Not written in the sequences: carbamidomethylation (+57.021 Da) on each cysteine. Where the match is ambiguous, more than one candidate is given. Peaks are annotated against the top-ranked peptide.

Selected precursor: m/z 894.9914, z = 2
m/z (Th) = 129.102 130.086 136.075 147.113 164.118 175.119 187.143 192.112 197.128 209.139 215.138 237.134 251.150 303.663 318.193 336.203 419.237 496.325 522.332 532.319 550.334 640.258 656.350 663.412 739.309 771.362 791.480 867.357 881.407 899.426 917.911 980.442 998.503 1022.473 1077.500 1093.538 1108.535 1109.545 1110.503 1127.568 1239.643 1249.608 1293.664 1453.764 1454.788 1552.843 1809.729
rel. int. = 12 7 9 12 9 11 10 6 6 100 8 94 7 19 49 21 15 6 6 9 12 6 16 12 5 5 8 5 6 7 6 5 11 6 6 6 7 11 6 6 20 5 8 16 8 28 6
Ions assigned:
129.102 y1-H2O
130.086 y1-NH3
147.113 y1
187.143 int. TL-CO
197.128 int. TL-H2O
209.139 a2
215.138 int. TL
237.134 b2
318.193 b3-H2O
336.203 b3
419.237 b4-H2O
496.325 y4
532.319 b5-H2O
550.334 b5
656.350 y5
663.412 b6
791.480 b7
899.426 y7
998.503 y8
1108.535 y9-H2O
1109.545 y9-NH3
1239.643 y10
1293.664 b11
1453.764 y12
1552.843 y13
Top hit: HVVTLLQVQDCHVLK
ID confidence: 99%
Error: -1.9 ppm; Matched intensity: 76%; Backbone bonds with an ion: 9 of 14; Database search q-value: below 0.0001; Species: Homo sapiens

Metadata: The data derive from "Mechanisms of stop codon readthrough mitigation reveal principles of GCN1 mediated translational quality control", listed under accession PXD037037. The study covers Caenorhabditis elegans and Homo sapiens. Worm lysates were used for GFP-Trap or UV-crosslinked biotinylated-probe mRNA pull-down. Bound proteins were digested on-bead with the iST kit (trypsin) and measured label-free on a Q Exactive HF. For digestion, trypsin was used. The mass spectrometer used was Q Exactive HF, with HCD as the fragmentation method.